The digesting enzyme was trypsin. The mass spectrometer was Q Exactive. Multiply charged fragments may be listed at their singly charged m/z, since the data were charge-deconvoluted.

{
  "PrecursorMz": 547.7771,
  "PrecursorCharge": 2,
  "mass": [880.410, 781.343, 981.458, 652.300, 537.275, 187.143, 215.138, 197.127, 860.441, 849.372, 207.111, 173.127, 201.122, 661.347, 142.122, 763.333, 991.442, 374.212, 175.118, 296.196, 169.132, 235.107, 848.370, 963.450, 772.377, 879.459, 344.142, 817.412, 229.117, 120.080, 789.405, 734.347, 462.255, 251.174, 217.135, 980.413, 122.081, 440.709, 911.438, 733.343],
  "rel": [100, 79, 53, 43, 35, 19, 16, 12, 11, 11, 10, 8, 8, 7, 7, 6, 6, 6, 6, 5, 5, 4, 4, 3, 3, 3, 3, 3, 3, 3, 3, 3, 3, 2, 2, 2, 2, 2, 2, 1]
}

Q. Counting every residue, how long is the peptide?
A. Peptide length = 9 residues.

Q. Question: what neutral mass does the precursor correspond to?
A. 1093.540 Da, which is the difference m/z − 1.00728 multiplied by 2.

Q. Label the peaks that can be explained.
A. {"y1 +R": 175.118, "y3 +AQ": 374.212, "y4 +Y": 537.275, "y5 +D": 652.300, "y6 +E": 781.343, "y7 +V": 880.410, "y7^2": 440.709, "y8 +T": 981.458, "b2 +IT": 215.138, "y6-18": 763.333, "y8-18": 963.450, "b2-18": 197.127, "b3-18": 296.196, "a2": 187.143, "TV-28 internal": 173.127, "TV internal": 201.122, "YA-28 internal": 207.111, "VE internal": 229.117, "YA internal": 235.107, "VED internal": 344.142}

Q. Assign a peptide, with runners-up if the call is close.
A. ITVEDYAQR
Assignment confidence: very strong
Other contenders: nothing close

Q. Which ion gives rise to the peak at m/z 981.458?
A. m/z 981.458 is y8: the last 8 residues (TVEDYAQR), charge 1+.

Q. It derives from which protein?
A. Lipoxygenase 2, chloroplastic (LOX2, P38418), residues 119 to 127 (shared; other genes: 4).